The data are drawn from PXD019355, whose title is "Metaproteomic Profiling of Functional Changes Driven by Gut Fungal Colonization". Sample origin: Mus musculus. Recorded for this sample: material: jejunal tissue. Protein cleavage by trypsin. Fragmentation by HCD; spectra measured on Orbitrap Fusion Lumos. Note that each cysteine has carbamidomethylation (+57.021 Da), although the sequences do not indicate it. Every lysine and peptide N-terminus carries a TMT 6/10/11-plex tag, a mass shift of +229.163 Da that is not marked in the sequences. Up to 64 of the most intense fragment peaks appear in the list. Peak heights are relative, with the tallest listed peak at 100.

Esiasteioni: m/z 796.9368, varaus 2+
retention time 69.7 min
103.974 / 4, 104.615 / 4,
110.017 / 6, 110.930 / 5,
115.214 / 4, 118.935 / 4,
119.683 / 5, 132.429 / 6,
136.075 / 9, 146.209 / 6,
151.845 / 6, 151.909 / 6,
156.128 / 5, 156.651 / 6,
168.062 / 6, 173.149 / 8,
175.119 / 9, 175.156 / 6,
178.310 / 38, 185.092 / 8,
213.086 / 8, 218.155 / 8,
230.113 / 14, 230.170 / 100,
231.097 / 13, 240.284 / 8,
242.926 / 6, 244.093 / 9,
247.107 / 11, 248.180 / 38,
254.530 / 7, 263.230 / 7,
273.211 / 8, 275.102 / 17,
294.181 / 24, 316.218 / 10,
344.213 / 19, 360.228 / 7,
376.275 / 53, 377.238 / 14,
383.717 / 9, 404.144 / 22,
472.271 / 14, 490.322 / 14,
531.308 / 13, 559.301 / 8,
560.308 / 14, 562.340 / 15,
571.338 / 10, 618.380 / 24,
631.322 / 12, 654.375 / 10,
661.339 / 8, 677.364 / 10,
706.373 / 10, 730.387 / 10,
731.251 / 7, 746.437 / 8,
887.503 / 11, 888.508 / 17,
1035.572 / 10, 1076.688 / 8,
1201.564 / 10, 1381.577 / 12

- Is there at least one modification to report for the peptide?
  None.

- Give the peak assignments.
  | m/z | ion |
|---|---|
| 230.170 | cleaved tag |
| 316.218 | a1 |
| 344.213 | b1 |
| 376.275 | y1 |
| 472.271 | b2 |
| 531.308 | a3 |
| 559.301 | b3 |
| 562.340 | y3 |
| 677.364 | y4 |
| 706.373 | b4 |
| 887.503 | y6 |

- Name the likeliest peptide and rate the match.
  NQSFPLDADK
Confidence: very high
Lower-ranked matches: n/a

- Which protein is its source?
  Phospholipid-transporting ATPase IC (Atp8b1, Q148W0), residues 283 to 292.